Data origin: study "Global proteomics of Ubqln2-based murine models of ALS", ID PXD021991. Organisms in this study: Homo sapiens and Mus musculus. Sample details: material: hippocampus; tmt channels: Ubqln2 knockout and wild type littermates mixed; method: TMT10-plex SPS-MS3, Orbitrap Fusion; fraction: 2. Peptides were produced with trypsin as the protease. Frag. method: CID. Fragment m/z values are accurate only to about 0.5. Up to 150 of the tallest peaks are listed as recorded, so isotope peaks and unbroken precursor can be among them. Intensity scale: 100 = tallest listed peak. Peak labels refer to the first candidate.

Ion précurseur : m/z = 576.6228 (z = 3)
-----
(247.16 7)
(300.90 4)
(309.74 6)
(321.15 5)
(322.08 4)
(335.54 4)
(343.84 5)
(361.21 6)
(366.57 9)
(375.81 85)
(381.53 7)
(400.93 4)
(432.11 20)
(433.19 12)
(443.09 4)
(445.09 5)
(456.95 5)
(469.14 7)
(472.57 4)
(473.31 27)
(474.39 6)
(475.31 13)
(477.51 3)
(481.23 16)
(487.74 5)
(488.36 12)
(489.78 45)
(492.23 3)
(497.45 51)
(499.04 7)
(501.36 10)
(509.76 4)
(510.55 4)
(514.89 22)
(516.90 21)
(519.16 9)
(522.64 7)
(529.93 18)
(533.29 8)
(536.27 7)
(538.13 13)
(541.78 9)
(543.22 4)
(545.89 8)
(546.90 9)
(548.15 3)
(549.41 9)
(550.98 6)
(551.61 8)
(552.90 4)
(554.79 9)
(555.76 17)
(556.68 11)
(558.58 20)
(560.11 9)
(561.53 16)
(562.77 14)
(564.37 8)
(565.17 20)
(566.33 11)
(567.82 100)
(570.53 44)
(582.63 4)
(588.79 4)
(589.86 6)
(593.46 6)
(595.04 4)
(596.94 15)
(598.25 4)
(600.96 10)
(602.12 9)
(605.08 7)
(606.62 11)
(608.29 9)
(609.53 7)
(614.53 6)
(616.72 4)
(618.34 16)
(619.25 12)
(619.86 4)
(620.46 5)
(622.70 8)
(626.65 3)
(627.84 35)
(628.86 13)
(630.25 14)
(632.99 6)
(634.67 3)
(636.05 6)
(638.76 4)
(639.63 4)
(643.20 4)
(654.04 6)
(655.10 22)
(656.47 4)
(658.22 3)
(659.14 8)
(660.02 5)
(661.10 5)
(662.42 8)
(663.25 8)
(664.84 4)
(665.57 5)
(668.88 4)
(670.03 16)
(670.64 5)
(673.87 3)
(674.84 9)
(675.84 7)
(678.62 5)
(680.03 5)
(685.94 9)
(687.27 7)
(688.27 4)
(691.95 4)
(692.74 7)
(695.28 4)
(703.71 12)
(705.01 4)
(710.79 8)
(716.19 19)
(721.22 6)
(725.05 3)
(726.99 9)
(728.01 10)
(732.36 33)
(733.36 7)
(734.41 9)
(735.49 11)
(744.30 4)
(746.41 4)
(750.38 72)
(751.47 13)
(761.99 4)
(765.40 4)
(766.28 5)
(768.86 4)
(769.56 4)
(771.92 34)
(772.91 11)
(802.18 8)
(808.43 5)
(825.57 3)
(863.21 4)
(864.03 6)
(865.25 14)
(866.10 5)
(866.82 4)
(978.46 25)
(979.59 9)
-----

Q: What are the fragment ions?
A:
y3 +M[+15.9949]FR	469.14
y6 +PAL	750.38
y6 2+	375.81
y9 2+ +NMD	555.76
b1 +[+229.1629]-M	361.21
b4 +ASV	618.34
b5 +N	732.36
b7 +MD	978.46
b7 2+	489.78
b10 2+ +PAL	630.25
b6 2+ or b2	432.11
prec-H2O 3+	570.53
y6 M+1	751.47
b7 M+1	979.59

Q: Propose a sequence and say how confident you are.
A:
1. [+229.1629]-MASVNMDPALM[+15.9949]FR	secure

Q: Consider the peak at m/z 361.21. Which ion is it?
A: The signal at m/z 361.21 is annotated b1: the first residue (M), charge 1+.

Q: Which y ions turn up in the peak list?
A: y3, y6 and y9.

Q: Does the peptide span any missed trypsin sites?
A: None.